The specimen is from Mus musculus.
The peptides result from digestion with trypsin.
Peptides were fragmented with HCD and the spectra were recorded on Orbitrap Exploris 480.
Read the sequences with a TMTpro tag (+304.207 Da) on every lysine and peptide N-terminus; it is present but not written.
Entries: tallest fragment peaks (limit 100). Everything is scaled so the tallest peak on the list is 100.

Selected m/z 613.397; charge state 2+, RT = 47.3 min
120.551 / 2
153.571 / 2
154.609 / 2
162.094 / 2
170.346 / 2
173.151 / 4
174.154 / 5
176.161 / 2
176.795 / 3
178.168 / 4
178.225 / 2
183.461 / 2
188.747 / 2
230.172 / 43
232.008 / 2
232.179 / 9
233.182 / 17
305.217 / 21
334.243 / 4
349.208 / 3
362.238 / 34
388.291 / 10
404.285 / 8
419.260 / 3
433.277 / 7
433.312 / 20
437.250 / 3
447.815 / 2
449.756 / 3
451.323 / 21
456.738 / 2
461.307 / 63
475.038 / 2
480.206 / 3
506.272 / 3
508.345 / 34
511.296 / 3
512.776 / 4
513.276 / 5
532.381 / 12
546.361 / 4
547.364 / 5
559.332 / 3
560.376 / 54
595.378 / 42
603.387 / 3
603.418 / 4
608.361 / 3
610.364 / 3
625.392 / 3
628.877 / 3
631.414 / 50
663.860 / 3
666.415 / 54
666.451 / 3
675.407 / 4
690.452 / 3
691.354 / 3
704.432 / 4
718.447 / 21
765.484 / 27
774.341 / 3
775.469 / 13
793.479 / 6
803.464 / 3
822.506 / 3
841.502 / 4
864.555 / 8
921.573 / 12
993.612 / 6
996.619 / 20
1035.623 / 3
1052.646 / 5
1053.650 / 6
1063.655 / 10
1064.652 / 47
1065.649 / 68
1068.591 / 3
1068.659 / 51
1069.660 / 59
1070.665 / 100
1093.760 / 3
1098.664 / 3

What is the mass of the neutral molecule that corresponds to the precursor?
The expression (m/z − 1.00728) × 2 evaluates to 1224.779 Da.

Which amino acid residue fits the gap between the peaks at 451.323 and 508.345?
The gap is 57.022, which matches glycine (G), residue mass 57.021.

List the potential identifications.
  GVVASGK (98%)

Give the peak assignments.
451.323	y1 +K
508.345	y2 +G
595.378	y3 +S
666.415	y4 +A
765.484	y5 +V
864.555	y6 +V
362.238	b1 +G
461.307	b2 +V
560.376	b3 +V
631.414	b4 +A
718.447	b5 +S
775.469	b6 +G
334.243	a1
433.312	a2
532.381	a3
603.418	a4
690.452	a5
305.217	cleaved tag

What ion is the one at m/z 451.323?
mz=451.323; ion=y1; description=the last residue (K), charge 1+

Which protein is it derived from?
MAGUK p55 subfamily member 2 (Mpp2, Q9WV34), residues 436 to 442.

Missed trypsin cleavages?
No missed cleavages.

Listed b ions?
b1, b2, b3, b4, b5 and b6.